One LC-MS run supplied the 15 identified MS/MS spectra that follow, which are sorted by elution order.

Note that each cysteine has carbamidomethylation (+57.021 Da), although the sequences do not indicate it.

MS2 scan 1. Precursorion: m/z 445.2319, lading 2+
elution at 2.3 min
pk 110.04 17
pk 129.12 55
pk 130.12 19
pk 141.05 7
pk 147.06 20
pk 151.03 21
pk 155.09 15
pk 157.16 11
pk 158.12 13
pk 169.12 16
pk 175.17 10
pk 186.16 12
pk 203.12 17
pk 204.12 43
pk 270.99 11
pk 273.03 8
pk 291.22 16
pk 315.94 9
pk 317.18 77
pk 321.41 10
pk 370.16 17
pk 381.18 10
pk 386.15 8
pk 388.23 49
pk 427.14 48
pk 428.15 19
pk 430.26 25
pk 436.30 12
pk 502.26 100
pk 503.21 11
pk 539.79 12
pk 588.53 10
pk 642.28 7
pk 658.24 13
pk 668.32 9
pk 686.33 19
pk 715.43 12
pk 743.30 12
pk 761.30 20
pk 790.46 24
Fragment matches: 502.26 (b4+) | 129.12 (y1-H2O+) | 388.23 (y4+) | 204.12 (y2+) | 790.46 (y7+) | 147.06 (y1+) | 686.33 (b6+) | 203.12 (a2+) | 370.16 (b3-NH3+) | 291.22 (y3+) | 743.30 (b7+) | 436.30 (prec-H2O++) | 186.16 (y2-H2O+) | 503.21 (y5+) | 668.32 (b6-H2O+) | 642.28 (y6-NH3+)
Best candidate: VMRDPSGK
Assignment confidence: confident, 99%
Measured neutral mass: 888.449 Da

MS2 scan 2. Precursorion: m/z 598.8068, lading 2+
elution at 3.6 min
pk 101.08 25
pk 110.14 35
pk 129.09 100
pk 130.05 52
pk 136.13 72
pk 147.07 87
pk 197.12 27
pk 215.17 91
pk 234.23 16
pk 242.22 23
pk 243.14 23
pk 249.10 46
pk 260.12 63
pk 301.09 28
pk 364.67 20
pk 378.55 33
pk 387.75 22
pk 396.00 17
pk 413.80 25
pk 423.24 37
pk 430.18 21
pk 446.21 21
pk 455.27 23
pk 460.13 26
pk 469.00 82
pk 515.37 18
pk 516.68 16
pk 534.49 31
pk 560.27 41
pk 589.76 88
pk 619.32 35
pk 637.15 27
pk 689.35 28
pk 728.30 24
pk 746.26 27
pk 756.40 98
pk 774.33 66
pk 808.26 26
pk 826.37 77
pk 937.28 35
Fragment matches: 129.09 (y1-H2O+) | 215.17 (a2+) | 589.76 (prec-H2O++) | 147.07 (y1+) | 826.37 (y6+) | 136.13 (imm. Y) | 774.33 (b6+) | 260.12 (y2+) | 560.27 (y4+) | 423.24 (y3+) | 110.14 (imm. H) | 937.28 (b7+) | 534.49 (y8++) | 689.35 (y5+) | 637.15 (b5+) | 413.80 (y6++) | 242.22 (y2-H2O+) | 387.75 (b6++)
Best candidate: ELQHEHYLK
Assignment confidence: confident, 99%
Measured neutral mass: 1195.599 Da

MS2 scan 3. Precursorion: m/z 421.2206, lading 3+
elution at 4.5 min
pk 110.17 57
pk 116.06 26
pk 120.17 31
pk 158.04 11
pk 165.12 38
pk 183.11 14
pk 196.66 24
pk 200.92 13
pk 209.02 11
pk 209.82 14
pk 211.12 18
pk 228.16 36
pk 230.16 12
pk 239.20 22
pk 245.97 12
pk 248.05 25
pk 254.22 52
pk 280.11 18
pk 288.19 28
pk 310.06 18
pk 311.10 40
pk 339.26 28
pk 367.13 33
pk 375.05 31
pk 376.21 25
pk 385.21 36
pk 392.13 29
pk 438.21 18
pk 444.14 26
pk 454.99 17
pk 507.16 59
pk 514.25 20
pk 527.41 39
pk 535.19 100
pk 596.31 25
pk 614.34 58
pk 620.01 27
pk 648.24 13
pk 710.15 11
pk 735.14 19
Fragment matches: 535.19 (b4+) | 614.34 (y6+) | 110.17 (imm. H) | 527.41 (y5+) | 385.21 (y3+) | 228.16 (b2+) | 120.17 (imm. F) | 444.14 (y8++) | 248.05 (y2+) | 438.21 (y4-H2O+) | 211.12 (b2-NH3+) | 648.24 (b5+) | 230.16 (y2-H2O+)
Best candidate: ARFCLSAAHTK
Assignment confidence: confident, 99%
Measured neutral mass: 1260.640 Da

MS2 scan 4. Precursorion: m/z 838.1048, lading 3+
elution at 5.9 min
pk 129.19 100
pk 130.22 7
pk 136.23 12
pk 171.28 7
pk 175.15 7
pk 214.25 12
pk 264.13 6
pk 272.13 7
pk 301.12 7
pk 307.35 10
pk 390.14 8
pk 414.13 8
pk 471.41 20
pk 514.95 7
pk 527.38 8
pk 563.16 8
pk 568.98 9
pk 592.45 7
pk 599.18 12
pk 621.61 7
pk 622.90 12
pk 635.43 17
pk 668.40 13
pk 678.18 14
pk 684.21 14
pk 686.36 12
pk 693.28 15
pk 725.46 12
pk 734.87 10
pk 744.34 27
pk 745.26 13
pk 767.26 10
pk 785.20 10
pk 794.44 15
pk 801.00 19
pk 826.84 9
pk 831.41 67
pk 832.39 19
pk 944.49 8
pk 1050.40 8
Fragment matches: 831.41 (y8+) | 744.34 (y7+) | 471.41 (y4+) | 832.39 (y8+ M+1) | 635.43 (b12++) | 684.21 (b13++) | 745.26 (y7+ M+1) | 725.46 (b14-H2O++) | 214.25 (a2+) | 785.20 (b15++) | 734.87 (b14++) | 414.13 (b4+) | 944.49 (y9+) | 1050.40 (y20++) | 175.15 (y1+) | 272.13 (y2+)
Best candidate: IKGDAVGRVDEEPTTLSSGEAKPR
Assignment confidence: confident, 98%
Measured neutral mass: 2511.293 Da

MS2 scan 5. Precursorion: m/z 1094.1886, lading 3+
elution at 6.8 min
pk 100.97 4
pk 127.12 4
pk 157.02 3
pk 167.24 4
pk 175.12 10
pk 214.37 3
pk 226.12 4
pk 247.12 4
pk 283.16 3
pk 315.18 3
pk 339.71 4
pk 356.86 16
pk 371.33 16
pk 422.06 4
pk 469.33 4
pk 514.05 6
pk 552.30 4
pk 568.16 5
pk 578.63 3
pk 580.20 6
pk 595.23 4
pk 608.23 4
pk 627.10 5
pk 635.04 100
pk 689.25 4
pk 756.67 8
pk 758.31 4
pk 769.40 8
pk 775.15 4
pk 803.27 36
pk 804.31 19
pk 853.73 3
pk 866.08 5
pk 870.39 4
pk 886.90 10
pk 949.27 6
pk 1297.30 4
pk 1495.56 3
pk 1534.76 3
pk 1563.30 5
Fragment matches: 635.04 (y12++) | 356.86 (y6++) | 371.33 (y3+) | 175.12 (y1+) | 514.05 (y10++) | 226.12 (a2+) | 157.02 (y1-H2O+)
Best candidate: RPQYSNPPVQGEVMENADNQGAGEQGRPVR
Assignment confidence: probable, 90%
Measured neutral mass: 3279.544 Da

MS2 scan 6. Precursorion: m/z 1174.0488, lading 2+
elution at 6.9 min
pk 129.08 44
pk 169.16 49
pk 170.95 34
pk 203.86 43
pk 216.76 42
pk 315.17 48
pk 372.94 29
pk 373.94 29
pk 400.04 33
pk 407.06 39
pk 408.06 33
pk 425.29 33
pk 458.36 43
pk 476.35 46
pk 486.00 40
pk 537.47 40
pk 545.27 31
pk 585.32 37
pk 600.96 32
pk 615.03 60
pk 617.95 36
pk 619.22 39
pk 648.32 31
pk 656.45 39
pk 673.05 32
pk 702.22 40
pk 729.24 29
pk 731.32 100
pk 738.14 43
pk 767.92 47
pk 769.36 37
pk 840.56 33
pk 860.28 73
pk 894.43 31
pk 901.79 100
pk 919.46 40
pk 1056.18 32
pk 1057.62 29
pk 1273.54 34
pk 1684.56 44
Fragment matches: 731.32 (b7+) | 860.28 (b8+) | 315.17 (b3+) | 476.35 (y4+) | 129.08 (y1-H2O+) | 1273.54 (y11+) | 1057.62 (b10-NH3+)
Best candidate: KVSSDTLETIAPGHDCCETVK
Assignment confidence: probable, 90%
Measured neutral mass: 2346.083 Da

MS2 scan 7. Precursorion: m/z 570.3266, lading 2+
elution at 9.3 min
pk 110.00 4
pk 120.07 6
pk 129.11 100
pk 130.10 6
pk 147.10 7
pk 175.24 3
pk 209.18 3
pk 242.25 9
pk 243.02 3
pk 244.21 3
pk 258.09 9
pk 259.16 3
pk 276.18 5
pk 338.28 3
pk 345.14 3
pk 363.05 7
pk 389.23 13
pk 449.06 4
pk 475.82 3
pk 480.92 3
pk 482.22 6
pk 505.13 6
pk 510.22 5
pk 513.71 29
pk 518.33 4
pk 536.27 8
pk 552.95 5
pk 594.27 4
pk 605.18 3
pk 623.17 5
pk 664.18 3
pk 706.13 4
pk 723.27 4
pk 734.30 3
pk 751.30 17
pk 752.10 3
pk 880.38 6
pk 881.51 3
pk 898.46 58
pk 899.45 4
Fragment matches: 129.11 (y1-H2O+) | 898.46 (y7+) | 513.71 (y8++) | 751.30 (y6+) | 389.23 (y3+ or b3+) | 258.09 (y2-H2O+) | 242.25 (b2+) | 536.27 (y4+) | 147.10 (y1+) | 880.38 (y7-H2O+) | 120.07 (imm. F) | 276.18 (y2+) | 899.45 (y7+ M+1) | 518.33 (y4-H2O+) | 752.10 (y6+ M+1)
Best candidate: LKFSQFLEK
Assignment confidence: confident, 99%
Measured neutral mass: 1138.639 Da

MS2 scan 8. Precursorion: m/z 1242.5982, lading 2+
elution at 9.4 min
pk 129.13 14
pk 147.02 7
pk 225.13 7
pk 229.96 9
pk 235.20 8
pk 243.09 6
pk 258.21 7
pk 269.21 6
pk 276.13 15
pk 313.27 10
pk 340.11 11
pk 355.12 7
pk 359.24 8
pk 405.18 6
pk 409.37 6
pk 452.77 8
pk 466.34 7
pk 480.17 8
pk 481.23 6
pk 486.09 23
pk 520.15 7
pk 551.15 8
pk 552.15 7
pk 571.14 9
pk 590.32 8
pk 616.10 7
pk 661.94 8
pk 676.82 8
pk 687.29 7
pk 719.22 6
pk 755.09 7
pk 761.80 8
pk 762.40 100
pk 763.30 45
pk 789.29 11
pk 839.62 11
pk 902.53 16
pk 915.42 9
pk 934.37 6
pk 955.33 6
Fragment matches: 762.40 (y7+) | 763.30 (y7+ M+1) | 486.09 (b6+) | 902.53 (b10+) | 276.13 (y2+) | 129.13 (y1-H2O+) | 839.62 (y16-H2O++) | 789.29 (b9+) | 340.11 (b4-H2O+) | 480.17 (y4+) | 551.15 (y5+) | 147.02 (y1+) | 258.21 (y2-H2O+) | 405.18 (y3-H2O+) | 934.37 (y9+)
Best candidate: KGATGATTTIYAVEADGDPNAGFEK
Assignment confidence: probable, 90%
Measured neutral mass: 2483.182 Da

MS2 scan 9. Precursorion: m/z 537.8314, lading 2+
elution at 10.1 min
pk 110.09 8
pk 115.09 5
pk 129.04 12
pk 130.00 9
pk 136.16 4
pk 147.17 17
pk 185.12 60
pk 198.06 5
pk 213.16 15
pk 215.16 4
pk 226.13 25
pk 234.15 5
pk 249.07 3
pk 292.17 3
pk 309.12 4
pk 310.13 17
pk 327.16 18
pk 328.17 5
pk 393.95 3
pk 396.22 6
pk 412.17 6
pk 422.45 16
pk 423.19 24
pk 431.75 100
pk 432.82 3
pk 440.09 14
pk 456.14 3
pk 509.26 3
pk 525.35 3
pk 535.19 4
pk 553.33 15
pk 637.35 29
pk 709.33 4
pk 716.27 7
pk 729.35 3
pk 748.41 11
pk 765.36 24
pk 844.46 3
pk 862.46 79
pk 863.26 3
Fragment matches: 431.75 (y7++) | 862.46 (y7+) | 185.12 (a2+) | 637.35 (y5+) | 423.19 (y3+) | 765.36 (y6+ or b7+) | 310.13 (y2+ or b3+) | 147.17 (y1+) | 213.16 (b2+) | 129.04 (y1-H2O+) | 748.41 (b7-NH3+ or y6-NH3+) | 136.16 (imm. Y) | 844.46 (y7-H2O+)
Best candidate: VLPQTILYK
Assignment confidence: confident, 99%
Measured neutral mass: 1073.648 Da

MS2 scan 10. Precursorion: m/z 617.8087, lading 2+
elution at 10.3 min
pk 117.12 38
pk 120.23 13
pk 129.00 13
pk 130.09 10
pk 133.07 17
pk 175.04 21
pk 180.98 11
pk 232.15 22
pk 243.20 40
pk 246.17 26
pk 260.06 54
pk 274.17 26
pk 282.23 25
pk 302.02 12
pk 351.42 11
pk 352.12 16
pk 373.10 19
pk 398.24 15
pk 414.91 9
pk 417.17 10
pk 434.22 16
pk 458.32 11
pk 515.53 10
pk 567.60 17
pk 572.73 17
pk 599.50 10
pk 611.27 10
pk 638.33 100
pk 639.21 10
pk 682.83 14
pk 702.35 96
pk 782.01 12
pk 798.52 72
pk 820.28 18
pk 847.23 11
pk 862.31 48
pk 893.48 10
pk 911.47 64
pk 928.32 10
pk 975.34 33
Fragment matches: 702.35 (y6+) | 260.06 (b2+) | 862.31 (y7+) | 975.34 (y8+) | 232.15 (y2+) | 175.04 (y1+) | 373.10 (b3+) | 352.12 (y6++) | 458.32 (y4+)
Best candidate: VCLCPM[+15.9949]IIGR
Assignment confidence: confident, 99%
Measured neutral mass: 1233.603 Da

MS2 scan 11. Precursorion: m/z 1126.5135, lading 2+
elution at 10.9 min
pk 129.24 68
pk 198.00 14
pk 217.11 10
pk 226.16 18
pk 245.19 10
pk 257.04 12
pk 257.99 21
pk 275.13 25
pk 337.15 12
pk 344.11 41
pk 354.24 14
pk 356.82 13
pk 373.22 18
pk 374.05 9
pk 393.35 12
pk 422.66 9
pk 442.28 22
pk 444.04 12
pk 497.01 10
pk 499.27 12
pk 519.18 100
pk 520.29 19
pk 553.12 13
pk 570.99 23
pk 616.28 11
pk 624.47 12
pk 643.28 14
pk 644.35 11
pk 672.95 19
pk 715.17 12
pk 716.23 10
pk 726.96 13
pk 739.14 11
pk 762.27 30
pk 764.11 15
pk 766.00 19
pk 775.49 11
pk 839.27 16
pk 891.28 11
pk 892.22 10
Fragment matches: 519.18 (y4+) | 129.24 (y1-H2O+ or y2-H2O++) | 344.11 (a3+) | 762.27 (y7+) | 275.13 (y2+) | 257.99 (y2-NH3+) | 520.29 (y4+ M+1) | 354.24 (b3-H2O+) | 257.04 (y2-H2O+) | 715.17 (b6+) | 891.28 (y8+)
Best candidate: QDKPMDMSVLSEEGGEPFQK
Assignment confidence: probable, 90%
Measured neutral mass: 2251.012 Da

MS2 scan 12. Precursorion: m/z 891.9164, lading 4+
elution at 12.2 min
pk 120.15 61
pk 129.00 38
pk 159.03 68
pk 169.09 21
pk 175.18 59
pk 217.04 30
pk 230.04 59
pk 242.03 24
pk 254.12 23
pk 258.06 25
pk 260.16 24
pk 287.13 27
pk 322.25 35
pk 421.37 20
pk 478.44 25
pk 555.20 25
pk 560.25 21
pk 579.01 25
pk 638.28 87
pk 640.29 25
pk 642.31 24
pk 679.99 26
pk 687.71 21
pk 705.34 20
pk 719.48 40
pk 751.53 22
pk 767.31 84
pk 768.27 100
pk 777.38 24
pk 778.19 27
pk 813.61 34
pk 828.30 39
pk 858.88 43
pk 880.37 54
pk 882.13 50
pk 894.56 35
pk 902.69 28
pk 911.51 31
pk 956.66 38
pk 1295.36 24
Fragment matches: 638.28 (y5+) | 767.31 (y6+) | 159.03 (imm. W) | 120.15 (imm. F) | 230.04 (a2+) | 175.18 (y1+) | 880.37 (y7+) | 322.25 (y2+) | 287.13 (a3+) | 478.44 (b4+) | 555.20 (y10++) | 579.01 (b16+++) | 258.06 (b2+) | 560.25 (b5-NH3+)
Best candidate: EKGYVTPVKNQGQCGSCWAFSATGALEGQMFR
Assignment confidence: probable, 90%
Measured neutral mass: 3563.636 Da

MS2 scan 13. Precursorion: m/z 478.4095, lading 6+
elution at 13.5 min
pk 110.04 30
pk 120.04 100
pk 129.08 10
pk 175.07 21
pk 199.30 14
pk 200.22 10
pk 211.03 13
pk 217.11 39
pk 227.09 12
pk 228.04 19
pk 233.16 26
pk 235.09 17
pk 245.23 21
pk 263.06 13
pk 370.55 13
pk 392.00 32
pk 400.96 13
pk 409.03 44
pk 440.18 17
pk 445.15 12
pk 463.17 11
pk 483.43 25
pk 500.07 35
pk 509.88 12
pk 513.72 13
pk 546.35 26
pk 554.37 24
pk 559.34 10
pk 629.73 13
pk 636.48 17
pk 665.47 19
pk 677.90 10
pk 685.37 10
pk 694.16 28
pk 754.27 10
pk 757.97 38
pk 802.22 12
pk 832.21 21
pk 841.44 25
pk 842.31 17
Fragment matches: 120.04 (imm. F) | 409.03 (y3+) | 757.97 (y14++) | 110.04 (imm. H) | 694.16 (y13++) | 546.35 (y4+) | 175.07 (y1+) | 665.47 (y12++) | 228.04 (b2+) | 440.18 (b4+) | 211.03 (b2-NH3+) | 463.17 (y13+++)
Best candidate: NLDPFLLFDEFKGGRPGGFPDHPHR
Assignment confidence: confident, 99%
Measured neutral mass: 2864.413 Da

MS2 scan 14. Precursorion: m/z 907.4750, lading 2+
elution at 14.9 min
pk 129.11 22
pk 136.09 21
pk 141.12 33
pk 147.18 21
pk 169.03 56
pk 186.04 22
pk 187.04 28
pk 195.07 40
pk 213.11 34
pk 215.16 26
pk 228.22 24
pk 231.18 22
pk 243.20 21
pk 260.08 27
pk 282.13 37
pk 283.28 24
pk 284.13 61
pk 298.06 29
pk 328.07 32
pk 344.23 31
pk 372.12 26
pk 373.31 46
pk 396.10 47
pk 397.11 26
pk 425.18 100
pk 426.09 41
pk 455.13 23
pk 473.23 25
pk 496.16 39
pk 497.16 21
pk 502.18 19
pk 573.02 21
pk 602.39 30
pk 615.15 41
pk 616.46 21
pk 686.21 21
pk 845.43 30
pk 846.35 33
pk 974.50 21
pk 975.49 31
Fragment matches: 425.18 (b4-H2O+) | 373.31 (y3+) | 615.15 (y5+) | 496.16 (b5-H2O+) | 213.11 (b2-H2O+) | 328.07 (b3-H2O+) | 845.43 (y7+) | 260.08 (y2+) | 129.11 (y1-H2O+) | 231.18 (b2+) | 974.50 (y8+) | 147.18 (y1+) | 686.21 (y12++) | 502.18 (y4+)
Best candidate: ETDPALNVETEIEILK
Assignment confidence: confident, 99%
Measured neutral mass: 1812.935 Da

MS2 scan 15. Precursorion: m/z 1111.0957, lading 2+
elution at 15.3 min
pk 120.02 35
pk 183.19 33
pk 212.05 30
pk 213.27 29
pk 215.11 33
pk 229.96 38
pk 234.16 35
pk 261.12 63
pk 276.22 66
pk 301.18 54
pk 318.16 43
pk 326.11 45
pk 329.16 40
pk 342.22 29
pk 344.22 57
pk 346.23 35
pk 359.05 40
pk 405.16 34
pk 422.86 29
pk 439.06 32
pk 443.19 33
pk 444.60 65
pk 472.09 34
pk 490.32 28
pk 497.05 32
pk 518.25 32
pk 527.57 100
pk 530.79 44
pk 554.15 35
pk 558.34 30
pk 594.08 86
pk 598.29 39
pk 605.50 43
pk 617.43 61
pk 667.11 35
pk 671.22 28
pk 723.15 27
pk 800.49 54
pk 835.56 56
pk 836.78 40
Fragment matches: 594.08 (y5+) | 261.12 (b2+) | 835.56 (y7+) | 318.16 (y3+) | 120.02 (imm. F) | 490.32 (b4+)
Best candidate: IFQTLNGAVDEVVLKFENGK
Assignment confidence: probable, 90%
Measured neutral mass: 2220.177 Da

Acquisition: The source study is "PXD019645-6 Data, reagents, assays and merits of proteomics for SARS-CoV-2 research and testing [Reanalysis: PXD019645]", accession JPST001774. The protein sample was treated with trypsin for digestion. Spectrometer: Orbitrap Fusion Lumos. MS2 resolution: low (0.5 m/z tolerance).